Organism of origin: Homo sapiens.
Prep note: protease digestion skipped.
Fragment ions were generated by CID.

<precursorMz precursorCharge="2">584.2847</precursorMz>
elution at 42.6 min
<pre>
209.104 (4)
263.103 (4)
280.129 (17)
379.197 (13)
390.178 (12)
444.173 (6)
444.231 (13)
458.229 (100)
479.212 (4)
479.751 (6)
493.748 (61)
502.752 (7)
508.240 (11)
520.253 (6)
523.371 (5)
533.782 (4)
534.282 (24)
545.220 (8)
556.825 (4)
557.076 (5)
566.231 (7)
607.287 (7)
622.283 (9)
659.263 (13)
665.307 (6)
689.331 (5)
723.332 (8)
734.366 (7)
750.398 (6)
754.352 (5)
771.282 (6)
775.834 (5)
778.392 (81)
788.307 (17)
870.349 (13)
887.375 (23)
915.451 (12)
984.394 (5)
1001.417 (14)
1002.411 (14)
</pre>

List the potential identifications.
REMFTIHAY
Reliability: 95%

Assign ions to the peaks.
209.104 = int. HA; 390.178 = y3; 458.229 = b7^2+; 493.748 = b8^2+; 665.307 = b5; 750.398 = a6; 778.392 = b6; 915.451 = b7
Likely co-fragmented peptide: AENETNEVNF (2+, m/z 583.75): 280.129 = y2; 379.197 = y3; 444.173 = b4; 508.240 = y4; 545.220 = b5; 622.283 = y5; 659.263 = b6; 723.332 = y6; 788.307 = b7; 887.375 = b8; 1001.417 = b9